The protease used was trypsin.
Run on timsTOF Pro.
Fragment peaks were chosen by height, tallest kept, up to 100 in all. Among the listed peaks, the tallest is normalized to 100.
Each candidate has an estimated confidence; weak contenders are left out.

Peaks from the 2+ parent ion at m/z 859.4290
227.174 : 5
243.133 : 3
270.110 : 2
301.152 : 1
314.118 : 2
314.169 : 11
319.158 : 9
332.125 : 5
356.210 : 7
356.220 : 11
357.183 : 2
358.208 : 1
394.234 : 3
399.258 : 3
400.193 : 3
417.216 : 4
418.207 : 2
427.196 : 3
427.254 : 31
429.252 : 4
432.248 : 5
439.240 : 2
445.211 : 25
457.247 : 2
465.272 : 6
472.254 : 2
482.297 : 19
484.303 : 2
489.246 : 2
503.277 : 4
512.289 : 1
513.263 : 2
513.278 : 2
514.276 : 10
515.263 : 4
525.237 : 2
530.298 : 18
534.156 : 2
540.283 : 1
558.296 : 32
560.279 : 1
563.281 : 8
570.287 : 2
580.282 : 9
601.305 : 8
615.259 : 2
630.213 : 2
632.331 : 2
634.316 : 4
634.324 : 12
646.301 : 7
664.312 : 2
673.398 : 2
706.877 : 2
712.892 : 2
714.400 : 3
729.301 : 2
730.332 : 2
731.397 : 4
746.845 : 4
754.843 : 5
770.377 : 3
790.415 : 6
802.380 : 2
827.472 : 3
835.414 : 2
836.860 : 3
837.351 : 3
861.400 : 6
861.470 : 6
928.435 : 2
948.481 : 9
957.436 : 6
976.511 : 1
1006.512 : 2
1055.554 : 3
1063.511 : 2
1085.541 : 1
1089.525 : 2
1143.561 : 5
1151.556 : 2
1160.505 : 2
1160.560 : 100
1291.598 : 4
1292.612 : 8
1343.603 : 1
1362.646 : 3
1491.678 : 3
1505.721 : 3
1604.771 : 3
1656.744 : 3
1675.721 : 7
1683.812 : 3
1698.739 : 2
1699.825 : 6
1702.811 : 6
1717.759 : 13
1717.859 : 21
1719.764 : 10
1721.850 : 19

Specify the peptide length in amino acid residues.
17 residues in total.

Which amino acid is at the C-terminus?
Lysine, symbol K.

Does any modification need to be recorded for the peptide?
No modification to report.

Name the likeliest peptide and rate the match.
  ILEAMPDGTGVAMIDGK [secure]

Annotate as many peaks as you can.
227.174,b2
243.133,int. LE
270.110,int. PDG
301.152,y3-H2O
314.118,int. EAM-H2O
314.169,int. LEA
319.158,y3
332.125,int. EAM
356.220,b3
399.258,a4
427.254,b4
432.248,y4
445.211,int. LEAM
530.298,a5
540.283,b5-H2O
558.296,b5
563.281,y5
634.324,y6
646.301,y13++
770.377,b7
790.415,y8
928.435,b9
948.481,y10
1063.511,y11
1160.560,y12
1291.598,y13
1362.646,y14
1491.678,y15
1604.771,y16
1717.859,parent

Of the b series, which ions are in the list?
b2, b3, b4, b5, b7 and b9.

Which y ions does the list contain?
y3, y4, y5, y6, y8, y10, y11, y12, y13, y14, y15 and y16.

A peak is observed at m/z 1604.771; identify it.
The peak at m/z 1604.771 belongs to y16, i.e. the last 16 residues (LEAMPDGTGVAMIDGK), charge 1+.

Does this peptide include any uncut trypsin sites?
Count: 0.